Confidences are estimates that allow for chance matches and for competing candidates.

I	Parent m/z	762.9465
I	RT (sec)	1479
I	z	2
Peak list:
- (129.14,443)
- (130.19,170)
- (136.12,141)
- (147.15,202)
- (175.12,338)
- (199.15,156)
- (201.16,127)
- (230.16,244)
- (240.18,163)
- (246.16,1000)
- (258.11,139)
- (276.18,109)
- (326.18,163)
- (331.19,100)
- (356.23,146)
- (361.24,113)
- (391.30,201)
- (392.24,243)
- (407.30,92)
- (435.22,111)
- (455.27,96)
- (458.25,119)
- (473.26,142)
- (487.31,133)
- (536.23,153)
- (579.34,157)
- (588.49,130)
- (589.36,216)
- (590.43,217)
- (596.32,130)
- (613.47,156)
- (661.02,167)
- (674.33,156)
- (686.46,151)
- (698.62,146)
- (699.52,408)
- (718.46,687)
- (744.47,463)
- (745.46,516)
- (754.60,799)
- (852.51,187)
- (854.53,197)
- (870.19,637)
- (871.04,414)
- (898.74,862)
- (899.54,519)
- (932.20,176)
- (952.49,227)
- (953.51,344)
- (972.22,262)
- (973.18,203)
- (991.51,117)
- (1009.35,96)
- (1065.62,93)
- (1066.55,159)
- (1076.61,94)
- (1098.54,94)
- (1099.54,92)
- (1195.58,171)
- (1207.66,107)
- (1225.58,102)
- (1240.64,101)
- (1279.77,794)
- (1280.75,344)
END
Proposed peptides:
#1 KRTNIIPVIEDAR [0.85]
#2 KRTNIIPVLEDAR [0.15]
Molecular formula: C66H117N21O20
Calculated mass: 1523.8784 Da
Intensity explained: 20%
Measured neutral mass: 1523.878 Da
Fragment assignments (first sequence):
* 175.12 = y1
* 246.16 = y2
* 361.24 = y3
* 473.26 = y4-NH3
* 596.32 = b5-NH3
* 613.47 = b5
* 1240.64 = y11
* 1279.77 = b11
* 1280.75 = b11 isotope

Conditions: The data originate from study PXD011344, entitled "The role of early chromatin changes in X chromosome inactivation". The biological source of the sample is Mus musculus. Proteins were subjected to digestion with trypsin. Acquisition: HCD on Orbitrap Fusion. Fragment tolerance: 0.5 m/z.